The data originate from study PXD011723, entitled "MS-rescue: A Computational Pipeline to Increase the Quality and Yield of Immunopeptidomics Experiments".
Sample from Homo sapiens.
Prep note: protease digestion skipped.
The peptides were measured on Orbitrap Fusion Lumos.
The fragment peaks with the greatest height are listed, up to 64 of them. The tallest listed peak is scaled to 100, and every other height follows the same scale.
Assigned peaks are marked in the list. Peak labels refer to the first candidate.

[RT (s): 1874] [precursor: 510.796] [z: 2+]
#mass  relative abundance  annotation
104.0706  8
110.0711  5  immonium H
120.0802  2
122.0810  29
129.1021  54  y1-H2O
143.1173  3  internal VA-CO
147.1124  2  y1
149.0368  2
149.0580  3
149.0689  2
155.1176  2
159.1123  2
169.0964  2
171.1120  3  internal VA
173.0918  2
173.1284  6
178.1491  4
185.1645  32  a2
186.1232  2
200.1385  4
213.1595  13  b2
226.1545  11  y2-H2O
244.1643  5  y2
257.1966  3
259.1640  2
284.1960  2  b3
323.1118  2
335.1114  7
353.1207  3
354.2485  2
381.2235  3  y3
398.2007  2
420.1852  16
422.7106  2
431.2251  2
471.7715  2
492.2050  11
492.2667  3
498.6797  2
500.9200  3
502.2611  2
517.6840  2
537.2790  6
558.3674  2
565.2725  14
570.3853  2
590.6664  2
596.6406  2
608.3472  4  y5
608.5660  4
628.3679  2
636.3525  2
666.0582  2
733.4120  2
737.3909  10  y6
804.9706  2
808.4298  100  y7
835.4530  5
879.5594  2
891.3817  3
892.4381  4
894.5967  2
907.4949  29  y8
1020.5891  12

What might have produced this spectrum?
IVAENLHPK
ID confidence: 99%
Other contenders: none

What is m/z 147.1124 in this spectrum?
m/z 147.1124 is labelled y1, which refers to the last residue (K), charge 1+.

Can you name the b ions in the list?
b2 and b3.

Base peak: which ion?
The peak at m/z 808.4298 is y7: the last 7 residues (AENLHPK), charge 1+.

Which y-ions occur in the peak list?
y1, y2, y3, y5, y6, y7 and y8.